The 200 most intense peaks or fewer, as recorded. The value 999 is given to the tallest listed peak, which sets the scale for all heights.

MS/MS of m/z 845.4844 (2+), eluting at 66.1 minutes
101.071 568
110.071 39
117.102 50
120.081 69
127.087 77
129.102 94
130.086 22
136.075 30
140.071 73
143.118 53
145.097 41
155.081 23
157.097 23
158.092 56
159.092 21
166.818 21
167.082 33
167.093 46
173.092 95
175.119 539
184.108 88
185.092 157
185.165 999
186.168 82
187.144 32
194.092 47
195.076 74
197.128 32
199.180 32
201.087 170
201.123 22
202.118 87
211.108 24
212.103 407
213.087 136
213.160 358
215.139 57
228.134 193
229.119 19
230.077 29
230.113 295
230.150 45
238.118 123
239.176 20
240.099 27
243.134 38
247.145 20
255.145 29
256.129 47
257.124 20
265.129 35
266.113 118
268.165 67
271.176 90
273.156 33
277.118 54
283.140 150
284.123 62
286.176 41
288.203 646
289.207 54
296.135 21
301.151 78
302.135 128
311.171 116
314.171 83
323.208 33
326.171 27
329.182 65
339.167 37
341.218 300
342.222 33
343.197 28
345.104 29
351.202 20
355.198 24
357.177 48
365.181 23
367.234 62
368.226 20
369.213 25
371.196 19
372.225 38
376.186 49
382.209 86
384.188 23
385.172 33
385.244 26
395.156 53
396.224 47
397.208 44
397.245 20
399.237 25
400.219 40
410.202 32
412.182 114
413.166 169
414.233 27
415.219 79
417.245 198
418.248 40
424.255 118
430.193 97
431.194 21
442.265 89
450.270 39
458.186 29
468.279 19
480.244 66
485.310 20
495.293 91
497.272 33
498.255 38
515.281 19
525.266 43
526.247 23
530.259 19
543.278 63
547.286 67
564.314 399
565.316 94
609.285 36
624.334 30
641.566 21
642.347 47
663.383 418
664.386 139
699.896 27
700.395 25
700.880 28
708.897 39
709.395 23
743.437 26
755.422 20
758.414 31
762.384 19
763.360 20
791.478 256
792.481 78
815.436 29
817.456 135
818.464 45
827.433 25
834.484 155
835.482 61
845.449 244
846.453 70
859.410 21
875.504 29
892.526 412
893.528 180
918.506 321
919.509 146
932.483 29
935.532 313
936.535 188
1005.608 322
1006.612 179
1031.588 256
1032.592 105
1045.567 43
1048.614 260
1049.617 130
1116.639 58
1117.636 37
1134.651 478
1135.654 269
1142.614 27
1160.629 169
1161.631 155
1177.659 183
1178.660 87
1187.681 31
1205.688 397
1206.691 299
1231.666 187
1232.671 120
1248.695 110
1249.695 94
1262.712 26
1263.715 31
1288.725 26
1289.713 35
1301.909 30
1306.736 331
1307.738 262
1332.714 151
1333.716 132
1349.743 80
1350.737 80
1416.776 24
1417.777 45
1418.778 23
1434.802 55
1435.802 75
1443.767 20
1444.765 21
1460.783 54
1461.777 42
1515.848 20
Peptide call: LVQTAELTK[Carbamyl]VFEIR
How sure: confident
Error: +4.8 ppm | Stretches of unproven order: L1-V2
Marked peaks:
185.165	a2
288.203	y2
101.071	imm(Q)
175.119	y1
663.383	y5
212.103	internal QT-H2O
564.314	y4
213.160	b2
918.506	y7-NH3
935.532	y7
341.218	b3
230.113	internal QT
1048.614	y8
1031.588	y8-NH3
417.245	y3
228.134	internal VQ
936.535	y7+i
1231.666	y10-NH3
1177.659	y9
201.087	internal AE
1160.629	y9-NH3
1161.631	y9-NH3+i
834.484	y6
1332.714	y11-NH3
283.140	internal QTA-H2O
919.509	y7-NH3+i
664.386	y5+i
817.456	y6-NH3
1333.716	y11-NH3+i
1049.617	y8+i
302.135	internal TAE
1232.671	y10-NH3+i
424.255	b4-H2O
311.171	internal VQT-H2O
1248.695	y10
1032.592	y8-NH3+i
430.193	internal QTAE
173.092	internal TA
1249.695	y10+i
565.316	y4+i
495.293	b5-H2O
271.176	y2-NH3
442.265	b4
202.118	internal QT-CO
1178.660	y9+i
314.171	internal AEL
186.168	a2+i
1350.737	y11+i
1349.743	y11
415.219	internal TAEL
301.151	internal QTA
120.081	imm(F)
547.286	y4-NH3
329.182	internal VQT
284.123	internal TAE-H2O
835.482	y6+i
215.139	internal LT
158.092	y1-NH3
1460.783	y12-NH3
289.207	y2+i
277.118	internal FE
376.186	internal VFE
642.347	b6
818.464	y6-NH3+i
1461.777	y12-NH3+i
145.097	internal TA-CO
400.219	y3-NH3
418.248	internal K[Carbamyl]VF
372.225	internal TK[Carbamyl]V
243.134	internal EL
342.222	b3+i
323.208	b3-H2O
273.156	internal TK[Carbamyl]
187.144	internal LT-CO
197.128	internal LT-H2O
624.334	b6-H2O
255.145	internal TK[Carbamyl]-H2O
399.237	y3-H2O
155.081	internal TA-H2O
431.194	internal QTAE+i
485.310	internal LTK[Carbamyl]V
755.422	b7
247.145	internal VF
1515.848	b13
515.281	internal ELTK[Carbamyl]

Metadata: The sample was prepared from Homo sapiens. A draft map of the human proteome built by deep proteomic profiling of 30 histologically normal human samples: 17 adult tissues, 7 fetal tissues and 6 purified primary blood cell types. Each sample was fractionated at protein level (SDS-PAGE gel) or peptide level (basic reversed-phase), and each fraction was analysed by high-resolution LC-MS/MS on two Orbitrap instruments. Recorded for this sample: clinical group: histologically normal; time: adult; material: CD4+ T cells; extract: SDS-PAGE gel protein fractionation; method: gel fractionation, LTQ Orbitrap Velos; fraction: 09. The peptides come from proteins digested with trypsin. Precursors were fragmented using HCD.